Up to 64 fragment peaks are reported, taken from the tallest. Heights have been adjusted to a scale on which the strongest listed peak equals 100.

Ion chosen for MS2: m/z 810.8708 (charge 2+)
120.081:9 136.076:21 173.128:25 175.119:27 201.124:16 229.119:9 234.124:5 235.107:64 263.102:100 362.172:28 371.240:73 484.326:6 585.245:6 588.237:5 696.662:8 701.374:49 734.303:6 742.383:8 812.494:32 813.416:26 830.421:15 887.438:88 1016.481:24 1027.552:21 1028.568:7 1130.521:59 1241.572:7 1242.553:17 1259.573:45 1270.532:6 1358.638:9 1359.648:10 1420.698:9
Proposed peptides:
1. DFVENEGEGC[Carbamidomethyl]LPVR (99%)
Mods: carbamidomethylation on C10
Chemical formula: C68H105N19O25S
Calculated mass: 1619.7250 Da
Error: +1.3 ppm
Matched intensity: 79%
Backbone bonds with an ion: 10 of 13
Protein match: NEDD8-activating enzyme E1 regulatory subunit (NEZAVI_LOCUS1626, A0A9P0H214)
Taxon: Nezara viridula
Measured neutral mass: 1619.727 Da
Stretches of unproven order: D1-F2, G9-C10, P12-V13
Annotated peaks:
120.081 9 F immonium
136.076 21 unknown
173.128 25 unknown
175.119 27 y1
201.124 16 internal VE-28
229.119 9 internal VE
234.124 5 unknown
235.107 64 a2
263.102 100 b2
362.172 28 b3
371.240 73 y3
484.326 6 y4
585.245 6 unknown
588.237 5 b5-17
696.662 8 unknown
701.374 49 y6
734.303 6 b6
742.383 8 unknown
812.494 32 unknown
813.416 26 unknown
830.421 15 y7
887.438 88 y8
1016.481 24 y9
1027.552 21 unknown
1028.568 7 unknown
1130.521 59 y10
1241.572 7 y11-18
1242.553 17 y11-17
1259.573 45 y11
1270.532 6 unknown
1358.638 9 y12
1359.648 10 y12 isotope
1420.698 9 unknown

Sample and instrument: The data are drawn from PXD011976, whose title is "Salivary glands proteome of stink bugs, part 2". The biological material was derived from Nezara viridula. Conditions of this sample: material: salivary glands; sex and stage: mature female; extract: soluble protein extract, trypsin digest. The sample was digested using trypsin. Instrument: Q Exactive Plus.